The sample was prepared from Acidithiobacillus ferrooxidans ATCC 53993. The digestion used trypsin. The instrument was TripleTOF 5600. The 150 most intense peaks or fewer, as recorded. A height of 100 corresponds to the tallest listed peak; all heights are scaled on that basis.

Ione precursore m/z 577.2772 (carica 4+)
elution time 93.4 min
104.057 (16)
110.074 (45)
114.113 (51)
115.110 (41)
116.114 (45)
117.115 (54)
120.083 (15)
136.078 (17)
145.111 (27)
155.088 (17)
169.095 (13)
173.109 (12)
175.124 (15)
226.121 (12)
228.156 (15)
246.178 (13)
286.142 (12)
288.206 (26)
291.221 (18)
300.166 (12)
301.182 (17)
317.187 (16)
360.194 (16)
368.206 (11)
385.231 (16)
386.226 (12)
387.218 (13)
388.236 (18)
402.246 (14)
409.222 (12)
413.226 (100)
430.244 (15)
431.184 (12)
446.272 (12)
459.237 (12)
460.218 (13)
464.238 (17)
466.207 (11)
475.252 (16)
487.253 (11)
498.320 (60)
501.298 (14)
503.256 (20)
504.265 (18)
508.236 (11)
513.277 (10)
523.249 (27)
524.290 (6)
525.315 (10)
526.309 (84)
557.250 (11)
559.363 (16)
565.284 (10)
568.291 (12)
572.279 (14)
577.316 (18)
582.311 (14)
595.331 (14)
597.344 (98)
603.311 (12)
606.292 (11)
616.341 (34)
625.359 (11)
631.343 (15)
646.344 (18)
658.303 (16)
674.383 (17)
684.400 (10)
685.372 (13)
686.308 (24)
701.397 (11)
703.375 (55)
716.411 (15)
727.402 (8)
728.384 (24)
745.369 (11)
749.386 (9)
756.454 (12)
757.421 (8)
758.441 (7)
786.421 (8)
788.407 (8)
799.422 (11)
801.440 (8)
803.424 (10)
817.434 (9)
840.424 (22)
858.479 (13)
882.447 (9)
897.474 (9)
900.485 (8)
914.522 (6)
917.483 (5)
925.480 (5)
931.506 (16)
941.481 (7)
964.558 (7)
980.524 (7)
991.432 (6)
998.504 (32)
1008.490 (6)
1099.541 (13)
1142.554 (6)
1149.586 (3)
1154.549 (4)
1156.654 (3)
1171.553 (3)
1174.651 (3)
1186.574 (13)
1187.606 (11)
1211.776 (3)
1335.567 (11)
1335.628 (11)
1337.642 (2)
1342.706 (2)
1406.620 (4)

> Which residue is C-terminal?
R = arginine.

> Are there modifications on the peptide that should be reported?
Yes. To be listed: an iTRAQ 4-plex tag on the N-terminus and methylthio (MMTS) blocking on C10.

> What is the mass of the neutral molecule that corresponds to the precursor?
It comes to 2305.080 Da, via (m/z − 1.00728) × 4.

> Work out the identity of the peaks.
y3 +AAR (317.19), y5 +GE (503.26), y6 +I (616.34), y7 +S (703.38), y8 +H (840.42), y9 +T (941.48), y10 +G (998.50), y11 +T (1099.54), y12 +S (1186.57), y13 +C[Methylthio] (1335.57), y14 +A (1406.62), b3 +[iTRAQ4plex]-GPN (413.23), b4 +I (526.31), b5 +A (597.34), b6 +M (728.38), b7 +A (799.42), b8 +T (900.49), y3-NH3 (300.17), y7-H2O (685.37), b8-H2O (882.45), a3 (385.23), imm. H (110.07), tag reporter (114.11), tag reporter (115.11), tag reporter (116.11), tag reporter (117.12)

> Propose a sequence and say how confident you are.
[iTRAQ4plex]-GPNIAMATAC[Methylthio]STGTHSIGEAAR, 99%